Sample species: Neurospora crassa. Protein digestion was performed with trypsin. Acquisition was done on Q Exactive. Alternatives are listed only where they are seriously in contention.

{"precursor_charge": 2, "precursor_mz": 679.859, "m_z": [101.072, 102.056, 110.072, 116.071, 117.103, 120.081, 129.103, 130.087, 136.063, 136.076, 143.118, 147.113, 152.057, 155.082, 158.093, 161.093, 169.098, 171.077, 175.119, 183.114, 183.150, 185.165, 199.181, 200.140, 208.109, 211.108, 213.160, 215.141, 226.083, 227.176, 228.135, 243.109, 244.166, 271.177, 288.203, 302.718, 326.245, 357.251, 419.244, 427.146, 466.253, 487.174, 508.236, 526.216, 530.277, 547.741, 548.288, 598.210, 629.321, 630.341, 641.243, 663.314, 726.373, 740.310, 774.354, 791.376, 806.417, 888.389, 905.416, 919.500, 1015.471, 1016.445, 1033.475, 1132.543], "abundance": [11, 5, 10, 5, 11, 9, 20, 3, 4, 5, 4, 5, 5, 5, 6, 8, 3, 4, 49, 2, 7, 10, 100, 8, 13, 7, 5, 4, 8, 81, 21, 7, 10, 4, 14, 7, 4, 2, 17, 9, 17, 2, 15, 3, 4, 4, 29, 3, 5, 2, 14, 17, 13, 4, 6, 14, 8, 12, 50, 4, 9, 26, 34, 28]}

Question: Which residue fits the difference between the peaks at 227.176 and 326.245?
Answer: A difference of 99.069 is observed; it matches valine (V), residue mass 99.068.

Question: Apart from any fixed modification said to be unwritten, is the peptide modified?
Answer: No modifications to list.

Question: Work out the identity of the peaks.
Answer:
ion	m/z
imm Q	101.072
imm E	102.056
y1-NH3	158.093
y1	175.119
int LV-CO	185.165
a2	199.181
int VQ-CO	200.140
int LV	213.160
b2	227.176
int VQ	228.135
int QN	243.109
y2-NH3	271.177
y2	288.203
b3	326.245
y3	419.244
y8-H2O^2+	508.236
y4-H2O	530.277
y4	548.288
y5	663.314
y6-NH3	774.354
y6	791.376
y7-NH3	888.389
y7	905.416
y8-H2O	1015.471
y8-NH3	1016.445
y8	1033.475
y9	1132.543

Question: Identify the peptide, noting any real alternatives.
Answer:
1. LLVQNQDEMIR	near certain, 99%

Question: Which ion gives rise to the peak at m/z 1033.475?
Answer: The ion observed at m/z 1033.475 is y8. It represents the last 8 residues (QNQDEMIR), charge 1+.